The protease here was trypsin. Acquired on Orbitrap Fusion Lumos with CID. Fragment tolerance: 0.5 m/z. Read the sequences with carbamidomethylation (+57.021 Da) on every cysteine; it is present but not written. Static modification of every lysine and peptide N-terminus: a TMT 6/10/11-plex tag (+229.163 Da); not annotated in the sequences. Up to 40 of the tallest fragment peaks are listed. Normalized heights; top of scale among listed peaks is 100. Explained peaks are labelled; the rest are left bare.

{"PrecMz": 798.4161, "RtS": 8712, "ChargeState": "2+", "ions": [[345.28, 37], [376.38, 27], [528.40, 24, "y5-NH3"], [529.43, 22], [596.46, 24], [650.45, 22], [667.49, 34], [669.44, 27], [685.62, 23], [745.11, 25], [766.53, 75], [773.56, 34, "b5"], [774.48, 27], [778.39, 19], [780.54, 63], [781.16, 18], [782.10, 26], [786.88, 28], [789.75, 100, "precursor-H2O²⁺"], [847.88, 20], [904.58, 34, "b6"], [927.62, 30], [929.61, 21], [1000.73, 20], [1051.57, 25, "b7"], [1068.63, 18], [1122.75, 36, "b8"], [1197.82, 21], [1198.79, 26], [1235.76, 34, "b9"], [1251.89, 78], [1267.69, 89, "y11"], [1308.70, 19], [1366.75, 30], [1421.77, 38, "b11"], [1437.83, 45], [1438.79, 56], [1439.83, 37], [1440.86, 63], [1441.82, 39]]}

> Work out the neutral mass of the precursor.
In daltons, 1594.818, from (m/z − 1.00728) × 2.

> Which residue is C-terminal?
R, arginine.

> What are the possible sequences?
VGMQQMFALGER (0.99)

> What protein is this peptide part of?
Lysophosphatidic acid phosphatase type 6 (ACP6, Q9NPH0), residues 127 to 138.

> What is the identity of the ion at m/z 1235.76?
The ion at m/z 1235.76 is b9, corresponding to the first 9 residues (VGMQQMFAL), charge 1+.